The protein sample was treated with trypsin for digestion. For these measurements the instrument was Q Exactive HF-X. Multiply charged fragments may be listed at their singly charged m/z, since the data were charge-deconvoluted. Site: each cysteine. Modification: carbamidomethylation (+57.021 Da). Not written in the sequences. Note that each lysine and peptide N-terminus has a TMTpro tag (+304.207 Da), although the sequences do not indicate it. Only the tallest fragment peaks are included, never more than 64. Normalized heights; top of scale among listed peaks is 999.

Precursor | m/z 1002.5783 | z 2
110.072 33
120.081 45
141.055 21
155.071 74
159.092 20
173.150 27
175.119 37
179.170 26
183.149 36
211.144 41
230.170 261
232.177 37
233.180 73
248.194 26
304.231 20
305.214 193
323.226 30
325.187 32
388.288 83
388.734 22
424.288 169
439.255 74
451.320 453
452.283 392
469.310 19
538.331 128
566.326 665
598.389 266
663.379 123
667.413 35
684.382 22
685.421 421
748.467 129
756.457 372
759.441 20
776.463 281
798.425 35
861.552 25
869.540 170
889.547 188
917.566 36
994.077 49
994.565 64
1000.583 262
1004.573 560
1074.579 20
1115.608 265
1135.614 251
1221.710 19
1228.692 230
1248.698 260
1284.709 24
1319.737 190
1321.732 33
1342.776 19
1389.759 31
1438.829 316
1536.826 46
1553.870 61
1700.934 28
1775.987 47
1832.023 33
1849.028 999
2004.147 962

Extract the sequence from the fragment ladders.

The uncharged mass of the precursor at m/z 1002.5783 (2+) is 2003.142 Da.

The y ladder begins at 19.018 (water plus a proton) and is read from the C-terminus:
y1 451.320: +432.302 = K(+304.21)
y2 598.389: +147.069 = F
y3 685.421: +87.032 = S
y4 756.457: +71.036 = A
y5 869.540: +113.083 = L/I
y6 1000.583: +131.043 = M
y7 1115.608: +115.025 = D
y8 1228.692: +113.084 = L/I
y10 1438.829: +210.137 = tentatively L/I + P, order unknown
The whole peptide (MH+) lies 565.32 above the last y ion, matching tentatively F + N, after taking off the terminal +304.21, order unknown

Start at 1.007 (a proton) and follow the b series from the N-terminus:
b1 452.283: +451.276 = F with the terminal +304.21
b2 566.326: +114.043 = N
b3 663.379: +97.053 = P
b4 776.463: +113.084 = L/I
b5 889.547: +113.084 = L/I
b6 1004.573: +115.026 = D
b7 1135.614: +131.041 = M
b8 1248.698: +113.084 = L/I
b9 1319.737: +71.039 = A
Interval from the last b ion to the full peptide (MH+ less H2O): 666.40 = a stretch of undetermined residues

It matches FNPILDMLASFK, which is 2003.141 Da by calculation. The steps do not tell L from I, so the letters chosen there are not shown by the ladders.

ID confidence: very strong, 99%
Peak annotations: y1 at 451.32 | y2 at 598.39 | y3 at 685.42 | y4 at 756.46 | y5 at 869.54 | y6 at 1000.58 | y7 at 1115.61 | y8 at 1228.69 | y10 at 1438.83 | b1 at 452.28 | b2 at 566.33 | b3 at 663.38 | b4 at 776.46 | b5 at 889.55 | b6 at 1004.57 | b7 at 1135.61 | b8 at 1248.70 | b9 at 1319.74 | y3-H2O at 667.41 | b4-NH3 at 759.44 | a1 at 424.29 | a2 at 538.33 | a4 at 748.47 | a5 at 861.55 | parent at 2004.15 | int PI-CO at 183.15 | int PI at 211.14 | int NPI at 325.19 | int PILD at 439.26 | Imm-F at 120.08 | intact tag at 305.21